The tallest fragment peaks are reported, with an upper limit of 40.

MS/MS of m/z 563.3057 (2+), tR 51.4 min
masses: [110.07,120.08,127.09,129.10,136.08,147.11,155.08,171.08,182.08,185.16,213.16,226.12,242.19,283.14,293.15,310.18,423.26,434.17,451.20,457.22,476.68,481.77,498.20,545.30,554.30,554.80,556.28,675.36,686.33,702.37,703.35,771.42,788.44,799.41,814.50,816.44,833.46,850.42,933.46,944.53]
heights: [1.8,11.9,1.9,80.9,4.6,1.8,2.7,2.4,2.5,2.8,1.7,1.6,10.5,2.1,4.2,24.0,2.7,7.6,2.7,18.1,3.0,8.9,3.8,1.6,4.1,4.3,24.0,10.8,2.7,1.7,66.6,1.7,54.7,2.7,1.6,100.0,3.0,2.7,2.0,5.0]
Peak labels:
y(1) +Y: 182.08
y(2) +K: 310.18
y(3) +L: 423.26
b(4): 457.22
b(5) +V: 556.28
b(6) +F: 703.35
b(7) +L: 816.44
b(8) +K: 944.53
y(2)-NH3: 293.15
b(6)-NH3: 686.33
b(7)-NH3: 799.41
a(6): 675.36
a(7): 788.44
p-H2O^2+: 554.30
internal LK: 242.19
imm(F): 120.08
imm(Y): 136.08
p-H2O^2+ iso1: 554.80
Best match: RNADVFLKY - confident, 99%
Calculated monoisotopic mass: 1124.5978 Da; Matched intensity: 72%; Bond coverage: 5 of 8; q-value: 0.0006; Protein match: Triple functional domain protein (TRIO, O75962); Position in protein: 1079-1087

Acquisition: Sample organism: Homo sapiens. Conditions of this sample: extract: HLA-I bound peptides (immunoprecipitation). The peptides under study were measured in the absence of a protease digestion step. Precursors were fragmented using HCD; instrument: Orbitrap Fusion Lumos.